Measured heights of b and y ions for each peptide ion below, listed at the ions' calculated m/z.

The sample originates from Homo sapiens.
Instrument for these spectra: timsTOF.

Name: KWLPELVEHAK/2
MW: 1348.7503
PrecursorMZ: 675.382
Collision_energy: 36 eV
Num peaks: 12
218.150 65 y2+
315.182 73 b2+
355.209 100 y3+
428.266 49 b3+
484.251 41 y4+
696.404 63 y6+
825.446 57 y7+
866.513 56 b7+
922.499 72 y8+
995.556 45 b8+
1035.583 66 y9+
1221.663 52 y10+

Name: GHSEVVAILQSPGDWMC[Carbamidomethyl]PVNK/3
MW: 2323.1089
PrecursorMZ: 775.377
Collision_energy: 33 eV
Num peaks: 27
261.156 25 y2+
309.157 6 y5++
397.214 35 b8++
453.756 49 b9++
457.277 44 y4+
510.231 37 b5+
517.785 27 b10++
561.301 58 b11++
602.268 100 y10++
609.299 54 b6+
617.308 50 y5+
645.784 45 y11++
680.336 70 b7+
709.813 11 y12++
748.348 38 y6+
766.355 23 y13++
788.891 30 b15++
793.420 80 b8+
906.504 55 b9+
934.427 15 y7+
1034.563 27 b10+
1049.454 57 y8+
1089.509 31 b20++
1106.476 55 y9+
1121.595 20 b11+
1203.529 63 y10+
1290.561 10 y11+

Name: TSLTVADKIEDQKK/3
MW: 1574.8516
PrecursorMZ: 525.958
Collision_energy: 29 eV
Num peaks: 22
275.208 21 y2+
302.171 24 b3+
403.219 19 b4+
403.266 55 y3+
502.275 63 y8++
502.287 20 b5+
518.293 24 y4+
537.793 43 y9++
587.304 31 b11++
587.327 64 y10++
637.851 100 y11++
647.336 14 y5+
688.351 15 b7+
694.393 92 y12++
737.909 31 y13++
760.420 44 y6+
816.446 7 b8+
888.515 4 y7+
1003.542 48 y8+
1074.579 19 y9+
1173.647 29 y10+
1274.695 26 y11+

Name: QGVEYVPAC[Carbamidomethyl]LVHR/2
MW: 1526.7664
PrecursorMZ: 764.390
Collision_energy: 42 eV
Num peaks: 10
285.156 39 b3+
312.178 31 y2+
411.246 34 y3+
414.198 29 b4+
524.330 28 y4+
577.262 27 b5+
755.398 10 y6+
852.451 100 y7+
951.519 22 y8+
1114.583 34 y9+

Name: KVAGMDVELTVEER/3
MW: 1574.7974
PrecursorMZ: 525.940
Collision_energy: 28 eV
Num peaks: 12
304.162 28 y2+
433.204 40 y3+
487.270 50 b5+
532.273 94 y4+
602.297 66 b6+
633.320 100 y5+
701.350 12 b13++
701.365 88 b7+
746.404 32 y6+
830.408 33 b8+
875.447 33 y7+
943.492 31 b9+

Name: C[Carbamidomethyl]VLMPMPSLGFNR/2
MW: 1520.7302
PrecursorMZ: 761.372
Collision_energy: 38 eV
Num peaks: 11
260.106 6 b2+
373.190 37 b3+
493.252 37 y4+
504.231 13 b4+
601.284 27 b5+
693.368 20 y6+
790.421 19 y7+
921.461 17 y8+
1018.514 100 y9+
1149.554 11 y10+
1262.638 10 y11+

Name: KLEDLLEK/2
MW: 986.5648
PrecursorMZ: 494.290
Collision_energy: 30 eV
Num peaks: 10
276.155 58 y2+
389.239 40 y3+
486.256 25 b4+
502.324 21 y4+
599.340 38 b5+
617.350 33 y5+
712.424 24 b6+
746.393 14 y6+
841.467 42 b7+
859.477 100 y7+

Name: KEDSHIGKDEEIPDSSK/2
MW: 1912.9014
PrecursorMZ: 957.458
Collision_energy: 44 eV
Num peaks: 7
373.172 83 b3+
533.257 78 y5+
710.347 72 b6+
895.463 67 b8+
904.426 100 y8+
1268.575 40 b11+
1593.739 58 b14+

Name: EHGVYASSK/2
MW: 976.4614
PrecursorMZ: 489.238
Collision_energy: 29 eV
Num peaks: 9
267.109 69 b2+
321.177 55 y3+
324.130 39 b3+
392.214 52 y4+
423.199 90 b4+
555.277 100 y5+
586.262 65 b5+
711.367 57 y7+
831.363 35 b8+

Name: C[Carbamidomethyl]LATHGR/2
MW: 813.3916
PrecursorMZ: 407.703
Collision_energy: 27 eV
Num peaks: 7
232.140 31 y2+
274.122 38 b2+
369.199 29 y3+
470.247 27 y4+
541.284 100 y5+
640.287 23 b6+
654.368 16 y6+